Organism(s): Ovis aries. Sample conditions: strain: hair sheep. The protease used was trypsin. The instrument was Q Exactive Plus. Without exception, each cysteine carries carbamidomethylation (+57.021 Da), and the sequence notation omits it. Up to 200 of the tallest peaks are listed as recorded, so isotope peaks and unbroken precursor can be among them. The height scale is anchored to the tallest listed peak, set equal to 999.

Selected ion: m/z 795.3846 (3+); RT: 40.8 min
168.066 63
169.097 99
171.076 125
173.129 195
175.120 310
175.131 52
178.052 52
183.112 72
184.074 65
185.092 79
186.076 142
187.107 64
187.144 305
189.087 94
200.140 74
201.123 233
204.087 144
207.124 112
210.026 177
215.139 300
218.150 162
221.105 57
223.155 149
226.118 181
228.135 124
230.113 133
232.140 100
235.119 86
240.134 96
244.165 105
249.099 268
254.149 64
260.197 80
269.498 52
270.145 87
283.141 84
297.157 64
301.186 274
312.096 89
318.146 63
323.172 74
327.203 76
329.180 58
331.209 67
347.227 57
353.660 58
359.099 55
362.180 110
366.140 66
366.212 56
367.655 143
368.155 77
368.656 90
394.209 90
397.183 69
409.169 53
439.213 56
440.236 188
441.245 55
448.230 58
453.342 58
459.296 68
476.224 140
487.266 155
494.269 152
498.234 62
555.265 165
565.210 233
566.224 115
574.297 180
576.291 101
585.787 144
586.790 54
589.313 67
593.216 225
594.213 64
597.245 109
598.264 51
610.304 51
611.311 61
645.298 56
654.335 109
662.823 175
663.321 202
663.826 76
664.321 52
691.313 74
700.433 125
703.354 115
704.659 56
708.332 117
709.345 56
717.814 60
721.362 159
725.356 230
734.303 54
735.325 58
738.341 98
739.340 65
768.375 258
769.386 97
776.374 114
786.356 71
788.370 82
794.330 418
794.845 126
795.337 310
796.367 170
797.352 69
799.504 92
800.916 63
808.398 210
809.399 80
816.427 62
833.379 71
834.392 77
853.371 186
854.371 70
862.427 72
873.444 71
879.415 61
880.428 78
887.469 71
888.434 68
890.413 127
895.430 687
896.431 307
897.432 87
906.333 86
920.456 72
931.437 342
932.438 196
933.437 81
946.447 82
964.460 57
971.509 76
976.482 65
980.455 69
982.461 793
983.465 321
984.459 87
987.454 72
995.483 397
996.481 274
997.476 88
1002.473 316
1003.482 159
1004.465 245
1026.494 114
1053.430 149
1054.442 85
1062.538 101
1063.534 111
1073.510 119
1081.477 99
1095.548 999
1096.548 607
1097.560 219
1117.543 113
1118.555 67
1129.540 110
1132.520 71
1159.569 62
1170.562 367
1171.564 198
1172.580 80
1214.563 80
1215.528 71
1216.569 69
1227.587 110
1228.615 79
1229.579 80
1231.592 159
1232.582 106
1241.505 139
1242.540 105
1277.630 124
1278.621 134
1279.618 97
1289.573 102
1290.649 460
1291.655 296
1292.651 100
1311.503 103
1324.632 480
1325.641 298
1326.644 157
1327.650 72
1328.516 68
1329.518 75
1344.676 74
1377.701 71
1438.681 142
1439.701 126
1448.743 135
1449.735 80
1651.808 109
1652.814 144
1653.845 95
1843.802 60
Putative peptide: TSFPQGNTLNPGPAAYNVDQHR
Certainty: 99%
Competing matches: n/a
PTMs: none | Chemical formula: C103H154N32O34 | Monoisotopic mass: 2383.1305 Da | Precursor error: +0.6 ppm | Bond coverage: 16 of 21 | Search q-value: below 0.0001 | From protein: Outer dense fiber protein 3B (JEQ12_015278, A0A836AIE9) | Position in protein: 63-84 | Organism: Ovis aries | Observed mass: 2383.132 Da | Residues the ladder does not order: T1-S2, F3-P4, Q5-N7, Q20-H21
Matched peaks:
- 175.120: y1
- 440.236: y3
- 555.265: y4
- 654.335: y5
- 768.375: y6
- 931.437: y7
- 1002.473: y8
- 1073.510: y9
- 1170.562: y10
- 585.787: y10²⁺
- 1227.587: y11
- 1324.632: y12
- 662.823: y12²⁺
- 1438.681: y13
- 1652.814: y15
- 976.482: y18²⁺
- 189.087: b2
- 833.379: b8
- 171.076: b2-H2O
- 318.146: b3-H2O
- 226.118: GPA internal
- 240.134: PAA internal
- 283.141: PQG internal
- 297.157: GPAA internal
- 323.172: PGPA internal
- 329.180: NTL internal
- 394.209: PGPAA internal
- 397.183: PQGN internal
- 498.234: PQGNT internal
- 611.311: PQGNTL internal
- 663.321: y12²⁺ iso1
- 663.826: y12²⁺ iso2
- 932.438: y7 iso1
- 933.437: y7 iso2
- 1003.482: y8 iso1
- 1171.564: y10 iso1
- 1325.641: y12 iso1
- 1326.644: y12 iso2
- 1327.650: y12 iso3